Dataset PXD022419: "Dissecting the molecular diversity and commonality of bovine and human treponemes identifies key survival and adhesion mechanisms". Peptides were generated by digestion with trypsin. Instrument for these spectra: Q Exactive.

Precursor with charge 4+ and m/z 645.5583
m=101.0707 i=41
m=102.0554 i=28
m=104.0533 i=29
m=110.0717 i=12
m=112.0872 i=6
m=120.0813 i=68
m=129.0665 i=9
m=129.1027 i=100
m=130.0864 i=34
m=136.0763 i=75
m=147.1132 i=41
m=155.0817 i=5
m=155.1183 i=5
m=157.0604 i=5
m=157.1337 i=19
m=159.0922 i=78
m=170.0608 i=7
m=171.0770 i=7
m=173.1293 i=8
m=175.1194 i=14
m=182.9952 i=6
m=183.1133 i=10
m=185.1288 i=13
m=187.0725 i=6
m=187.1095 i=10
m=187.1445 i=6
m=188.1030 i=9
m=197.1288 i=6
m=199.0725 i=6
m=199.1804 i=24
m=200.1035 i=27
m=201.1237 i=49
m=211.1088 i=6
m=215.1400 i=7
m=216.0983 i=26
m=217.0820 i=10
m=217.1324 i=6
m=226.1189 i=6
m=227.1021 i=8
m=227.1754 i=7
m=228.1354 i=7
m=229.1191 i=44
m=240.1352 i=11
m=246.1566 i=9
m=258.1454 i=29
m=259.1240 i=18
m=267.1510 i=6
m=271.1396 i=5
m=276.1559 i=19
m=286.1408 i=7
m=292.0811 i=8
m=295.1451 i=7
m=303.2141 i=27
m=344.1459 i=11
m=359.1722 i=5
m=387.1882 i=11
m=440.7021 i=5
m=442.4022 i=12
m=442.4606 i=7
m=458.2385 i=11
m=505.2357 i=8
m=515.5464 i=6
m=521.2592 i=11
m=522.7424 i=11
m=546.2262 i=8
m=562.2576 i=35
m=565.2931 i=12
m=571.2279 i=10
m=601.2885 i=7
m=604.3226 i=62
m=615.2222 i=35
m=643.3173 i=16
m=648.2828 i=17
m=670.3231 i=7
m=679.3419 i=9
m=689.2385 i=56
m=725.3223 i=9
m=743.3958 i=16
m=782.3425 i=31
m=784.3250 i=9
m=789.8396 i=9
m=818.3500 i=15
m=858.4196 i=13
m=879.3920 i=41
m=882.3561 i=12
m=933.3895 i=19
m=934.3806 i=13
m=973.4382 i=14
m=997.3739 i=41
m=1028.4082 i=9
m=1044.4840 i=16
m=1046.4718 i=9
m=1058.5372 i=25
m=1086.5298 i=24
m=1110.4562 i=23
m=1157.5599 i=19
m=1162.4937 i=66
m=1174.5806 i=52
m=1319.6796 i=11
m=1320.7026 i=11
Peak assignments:
147.11	y1 +K
276.16	y2 +E
648.28	y5 +NEE
882.36	y7 +SM[+15.9949]
997.37	y8 +D
1110.46	y9 +I
743.40	b6
858.42	b7 +D
973.44	b8 +D
1086.53	b9 +L
1157.56	b10 +A
643.32	b11++ +Q
129.10	y1-H2O
130.09	y1-NH3
258.15	y2-H2O
259.12	y2-NH3
387.19	y3-H2O
818.35	y7-CH4SO
226.12	b2-H2O
227.10	b2-NH3
670.32	b12-NH3++
1058.54	a9
271.14	AQA internal
344.15	IDD internal
101.07	imm. Q
102.06	imm. E
104.05	imm. M
Putative IDs: {"DKEKEIDDLAQAIIDSM[+15.9949]NEEEK": "99%"}
Modified residues: oxidation on M17 | Elemental formula: C106H175N27O45S | Theoretical neutral mass: 2578.1956 Da | Error: +3.3 ppm | Matched intensity: 32% | Bonds covered: 12 of 21 | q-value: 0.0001 | Protein match: FprA family A-type flavoprotein (FUT82_13570, A0A0B7GWN0) | Protein positions: 386-407 | Residues the ladder does not order: D1-I6, A12-I13, S16-M17, N18-E20